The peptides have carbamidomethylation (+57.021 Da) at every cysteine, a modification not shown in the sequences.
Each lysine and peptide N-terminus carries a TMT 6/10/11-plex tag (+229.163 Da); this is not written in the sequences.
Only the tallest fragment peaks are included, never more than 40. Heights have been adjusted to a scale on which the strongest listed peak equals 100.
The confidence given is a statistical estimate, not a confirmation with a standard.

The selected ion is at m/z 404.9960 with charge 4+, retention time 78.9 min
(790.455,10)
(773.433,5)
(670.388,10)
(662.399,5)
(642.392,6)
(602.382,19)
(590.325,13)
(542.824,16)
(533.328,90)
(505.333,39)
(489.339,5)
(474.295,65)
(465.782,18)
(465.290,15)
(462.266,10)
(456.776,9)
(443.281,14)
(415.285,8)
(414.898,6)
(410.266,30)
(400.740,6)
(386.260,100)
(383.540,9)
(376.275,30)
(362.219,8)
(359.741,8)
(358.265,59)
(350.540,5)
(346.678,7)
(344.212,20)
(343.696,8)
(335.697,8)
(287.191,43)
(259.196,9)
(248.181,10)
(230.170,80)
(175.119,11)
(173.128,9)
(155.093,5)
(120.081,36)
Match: GVFHQTVSRK
Conf.: high
Theoretical neutral mass: 1615.9564 Da; Precursor mass error: -0.9 ppm; Intensity explained: 80%; Bonds covered: 7 of 9; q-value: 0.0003; Species: Homo sapiens; Neutral mass: 1615.955 Da
Peak assignments:
386.260 b2
533.328 b3
230.170 cleaved tag
474.295 y6²⁺
358.265 a2
287.191 b1
505.333 a3
120.081 imm(F)
376.275 y1
410.266 y5²⁺
602.382 y3-NH3
465.782 y6-NH3²⁺
542.824 y7²⁺
465.290 y6-H2O²⁺
670.388 b4
259.196 a1
362.219 y7³⁺
335.697 b4²⁺
359.741 y4²⁺
642.392 a4
400.740 prec-NH3⁴⁺

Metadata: The origin of the sample is Homo sapiens. Recorded for this sample: material: lung tissue; clinical group: never-smoker lung adenocarcinoma without EGFR or ALK alteration; extract: tryptic peptides, high-pH reversed-phase fraction, global proteome; fraction: 10. Digestion was done with trypsin. Note that the data were acquired on Q Exactive with HCD fragmentation.